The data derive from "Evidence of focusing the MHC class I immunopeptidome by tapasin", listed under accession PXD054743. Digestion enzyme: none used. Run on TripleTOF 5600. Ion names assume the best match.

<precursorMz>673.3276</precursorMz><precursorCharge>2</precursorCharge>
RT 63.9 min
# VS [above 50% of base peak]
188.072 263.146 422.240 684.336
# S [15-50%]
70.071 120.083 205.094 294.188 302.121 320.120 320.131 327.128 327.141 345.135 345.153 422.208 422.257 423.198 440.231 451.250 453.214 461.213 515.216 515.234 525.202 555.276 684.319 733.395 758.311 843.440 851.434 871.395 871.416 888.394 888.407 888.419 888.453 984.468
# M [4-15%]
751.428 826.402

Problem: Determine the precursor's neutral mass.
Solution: 1344.641 Da, the result of (m/z minus 1.00728) times 2.

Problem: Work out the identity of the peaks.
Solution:
  205.094 y1
  320.120 y2
  327.128 b3-H2O
  345.135 b3
  555.276 b5
  871.395 y7-NH3
  888.419 y7
  984.468 y8-NH3

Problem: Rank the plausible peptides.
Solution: QESLPPVQFDW, probability 0.99

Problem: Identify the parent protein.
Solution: Aftiphilin (AFTPH, Q6ULP2), residues 798 to 808.

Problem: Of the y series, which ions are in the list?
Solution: y1, y2 and y7.

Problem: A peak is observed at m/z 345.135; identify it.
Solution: The peak at m/z 345.135 is b3: the first 3 residues (QES), charge 1+.

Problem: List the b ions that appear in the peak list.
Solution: b3 and b5.